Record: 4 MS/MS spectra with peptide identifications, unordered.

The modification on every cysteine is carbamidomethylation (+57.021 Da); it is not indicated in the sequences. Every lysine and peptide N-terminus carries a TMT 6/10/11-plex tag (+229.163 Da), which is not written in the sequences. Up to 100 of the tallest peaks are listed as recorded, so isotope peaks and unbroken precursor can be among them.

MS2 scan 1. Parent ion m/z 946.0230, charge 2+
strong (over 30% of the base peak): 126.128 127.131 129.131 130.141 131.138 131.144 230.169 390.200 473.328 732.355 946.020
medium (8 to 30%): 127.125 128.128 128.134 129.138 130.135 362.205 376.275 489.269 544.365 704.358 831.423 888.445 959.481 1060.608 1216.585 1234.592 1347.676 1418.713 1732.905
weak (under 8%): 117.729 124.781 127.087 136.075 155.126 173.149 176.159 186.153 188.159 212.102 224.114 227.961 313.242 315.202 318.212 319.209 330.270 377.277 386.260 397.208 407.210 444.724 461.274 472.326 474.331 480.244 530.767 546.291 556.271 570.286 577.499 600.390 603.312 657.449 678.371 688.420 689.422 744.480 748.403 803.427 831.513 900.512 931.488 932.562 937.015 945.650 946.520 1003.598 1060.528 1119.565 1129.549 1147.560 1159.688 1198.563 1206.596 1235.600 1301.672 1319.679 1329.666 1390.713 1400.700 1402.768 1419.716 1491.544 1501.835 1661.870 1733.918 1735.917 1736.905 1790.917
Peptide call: CVGGEVGATSSLAPK (secure)
Mass error: +1.5 ppm | Share of listed intensity explained: 88%
Fragment ions: 376.28 = y1, 473.33 = y2, 544.37 = y3, 657.45 = y4, 744.48 = y5, 831.51 = y6, 932.56 = y7, 1003.60 = y8, 1159.69 = y10, 1402.77 = y13, 1501.84 = y14, 390.20 = b1, 489.27 = b2, 546.29 = b3, 603.31 = b4, 732.36 = b5, 831.42 = b6, 888.45 = b7, 959.48 = b8, 1060.53 = b9, 1147.56 = b10, 1234.59 = b11, 1347.68 = b12, 1418.71 = b13, 1129.55 = b10-H2O, 1216.59 = b11-H2O, 1329.67 = b12-H2O, 1400.70 = b13-H2O, 362.21 = a1, 461.27 = a2, 704.36 = a5, 803.43 = a6, 931.49 = a8, 1119.57 = a10, 1206.60 = a11, 1319.68 = a12, 1390.71 = a13, 937.02 = p-H2O 2+, 946.02 = p 2+, 230.17 = intact tag, 126.13 = tag reporter, 127.13 = tag reporter, 127.13 = tag reporter, 128.13 = tag reporter, 128.13 = tag reporter, 129.13 = tag reporter, 129.14 = tag reporter, 130.14 = tag reporter, 130.14 = tag reporter, 131.14 = tag reporter, 131.14 = tag reporter, 377.28 = y1 M+1, 474.33 = y2 M+1, 946.52 = p 2+ M+1, 1235.60 = b11 M+1, 1419.72 = b13 M+1

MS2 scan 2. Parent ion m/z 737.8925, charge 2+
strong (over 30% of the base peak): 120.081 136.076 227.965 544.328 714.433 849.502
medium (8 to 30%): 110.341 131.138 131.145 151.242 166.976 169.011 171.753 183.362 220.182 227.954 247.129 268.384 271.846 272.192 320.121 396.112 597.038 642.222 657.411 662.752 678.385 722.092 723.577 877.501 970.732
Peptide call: AATALGYFFGDI (probable)
Mass error: -0.2 ppm | Share of listed intensity explained: 59%
Fragment ions: 247.13 = y2, 544.33 = b4, 657.41 = b5, 714.43 = b6, 877.50 = b7, 849.50 = a7, 320.12 = internal-FGD, 120.08 = Imm-F, 136.08 = Imm-Y, 131.14 = tag reporter, 131.15 = tag reporter

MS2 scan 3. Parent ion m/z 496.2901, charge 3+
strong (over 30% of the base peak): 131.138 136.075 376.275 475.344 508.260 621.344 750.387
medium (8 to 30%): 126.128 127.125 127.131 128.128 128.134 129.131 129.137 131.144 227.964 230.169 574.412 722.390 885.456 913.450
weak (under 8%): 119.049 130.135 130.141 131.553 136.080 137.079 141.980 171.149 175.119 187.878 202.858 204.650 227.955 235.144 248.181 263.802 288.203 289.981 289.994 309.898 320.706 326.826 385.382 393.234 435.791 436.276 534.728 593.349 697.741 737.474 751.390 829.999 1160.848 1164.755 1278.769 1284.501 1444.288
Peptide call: YDLEYVVK (secure)
Mass error: -0.0 ppm | Share of listed intensity explained: 85%
Fragment ions: 376.28 = y1, 475.34 = y2, 574.41 = y3, 737.47 = y4, 393.23 = b1, 508.26 = b2, 621.34 = b3, 750.39 = b4, 913.45 = b5, 593.35 = a3, 722.39 = a4, 885.46 = a5, 136.08 = Imm-Y, 230.17 = intact tag, 126.13 = tag reporter, 127.13 = tag reporter, 127.13 = tag reporter, 128.13 = tag reporter, 128.13 = tag reporter, 129.13 = tag reporter, 129.14 = tag reporter, 130.14 = tag reporter, 130.14 = tag reporter, 131.14 = tag reporter, 131.14 = tag reporter, 137.08 = Imm-Y M+1, 751.39 = b4 M+1

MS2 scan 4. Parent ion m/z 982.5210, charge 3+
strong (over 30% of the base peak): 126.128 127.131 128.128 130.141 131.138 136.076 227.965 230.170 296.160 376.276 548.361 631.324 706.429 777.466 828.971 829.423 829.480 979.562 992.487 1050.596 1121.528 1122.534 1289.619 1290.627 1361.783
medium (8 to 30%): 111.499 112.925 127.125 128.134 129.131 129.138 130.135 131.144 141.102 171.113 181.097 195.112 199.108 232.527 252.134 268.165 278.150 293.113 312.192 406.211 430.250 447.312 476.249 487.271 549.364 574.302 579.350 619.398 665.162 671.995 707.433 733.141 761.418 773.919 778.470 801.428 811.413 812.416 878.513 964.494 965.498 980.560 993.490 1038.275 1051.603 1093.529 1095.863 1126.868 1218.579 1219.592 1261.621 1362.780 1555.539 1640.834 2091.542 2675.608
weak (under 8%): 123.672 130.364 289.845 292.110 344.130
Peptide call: AEGSGPTYEPAPPTPTLATTASATAK (secure)
Mass error: -0.8 ppm | Share of listed intensity explained: 85%
Fragment ions: 376.28 = y1, 447.31 = y2, 548.36 = y3, 619.40 = y4, 706.43 = y5, 777.47 = y6, 878.51 = y7, 979.56 = y8, 1050.60 = y9, 1361.78 = y12, 828.97 = y15 2+, 430.25 = b2, 487.27 = b3, 574.30 = b4, 631.32 = b5, 829.42 = b7, 992.49 = b8, 1121.53 = b9, 1218.58 = b10, 1289.62 = b11, 811.41 = b7-H2O, 801.43 = a7, 964.49 = a8, 1093.53 = a9, 1261.62 = a11, 171.11 = internal-PT-CO, 181.10 = internal-PT-H2O, 195.11 = internal-PP, 199.11 = internal-PT, 278.15 = internal-PPT-H2O, 293.11 = internal-YE, 296.16 = internal-PPT, 312.19 = internal-PTL, 136.08 = Imm-Y, 230.17 = intact tag, 126.13 = tag reporter, 127.13 = tag reporter, 127.13 = tag reporter, 128.13 = tag reporter, 128.13 = tag reporter, 129.13 = tag reporter, 129.14 = tag reporter, 130.14 = tag reporter, 130.14 = tag reporter, 131.14 = tag reporter, 131.14 = tag reporter, 549.36 = y3 M+1, 707.43 = y5 M+1, 778.47 = y6 M+1, 812.42 = b7-H2O M+1, 829.48 = y15 2+ M+1, 965.50 = a8 M+1, 980.56 = y8 M+1, 993.49 = b8 M+1, 1051.60 = y9 M+1, 1122.53 = b9 M+1, 1219.59 = b10 M+1, 1290.63 = b11 M+1, 1362.78 = y12 M+1

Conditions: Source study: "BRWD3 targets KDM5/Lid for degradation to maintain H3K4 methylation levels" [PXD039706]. Sampled organism(s): Drosophila melanogaster. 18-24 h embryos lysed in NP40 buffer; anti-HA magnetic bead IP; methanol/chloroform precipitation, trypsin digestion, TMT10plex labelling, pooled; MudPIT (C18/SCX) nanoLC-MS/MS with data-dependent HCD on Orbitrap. Sample conditions: material: embryos; time: 18-24 h after egg laying; extract: anti-HA immunoprecipitation; mixed conditions: BRWD3-HA IP and Oregon-R control IP, 3 replicates each. Proteins were digested with trypsin. The instrument was Orbitrap Fusion, and the fragmentation method was HCD.